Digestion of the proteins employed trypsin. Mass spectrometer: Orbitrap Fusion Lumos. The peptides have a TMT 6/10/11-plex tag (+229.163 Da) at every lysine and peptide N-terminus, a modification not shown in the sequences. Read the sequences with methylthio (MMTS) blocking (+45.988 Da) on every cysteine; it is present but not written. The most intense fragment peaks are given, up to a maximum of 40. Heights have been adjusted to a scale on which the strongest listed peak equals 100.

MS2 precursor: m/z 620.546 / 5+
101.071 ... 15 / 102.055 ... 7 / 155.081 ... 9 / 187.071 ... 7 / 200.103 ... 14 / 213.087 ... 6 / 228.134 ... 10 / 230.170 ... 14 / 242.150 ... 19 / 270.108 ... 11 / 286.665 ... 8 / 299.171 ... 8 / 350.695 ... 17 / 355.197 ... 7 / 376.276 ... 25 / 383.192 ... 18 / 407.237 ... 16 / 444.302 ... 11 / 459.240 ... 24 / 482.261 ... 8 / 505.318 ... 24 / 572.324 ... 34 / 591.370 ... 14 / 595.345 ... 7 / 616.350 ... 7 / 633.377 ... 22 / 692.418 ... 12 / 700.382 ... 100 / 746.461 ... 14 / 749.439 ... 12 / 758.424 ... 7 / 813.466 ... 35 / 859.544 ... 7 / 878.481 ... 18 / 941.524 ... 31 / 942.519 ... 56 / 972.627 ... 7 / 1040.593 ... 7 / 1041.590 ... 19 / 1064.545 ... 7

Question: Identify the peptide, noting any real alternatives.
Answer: ITFTGEADQAPGVEPGDIVLLLQEK
Assignment confidence: confident

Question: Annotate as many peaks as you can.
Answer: 376.276 y1; 505.318 y2; 633.377 y3; 878.481 b6; 383.192 internal PGVE; 101.071 imm(Q); 230.170 whole tag; 746.461 y4; 591.370 b3; 692.418 b4; 749.439 b5; 270.108 internal PGD; 444.302 b2; 482.261 internal PGDIV; 1064.545 b8; 616.350 y3-NH3; 859.544 y5; 102.055 imm(E); 595.345 internal PGDIVL; 972.627 y6

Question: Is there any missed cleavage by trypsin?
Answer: No site was missed.

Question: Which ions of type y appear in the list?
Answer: y1, y2, y3, y4, y5 and y6.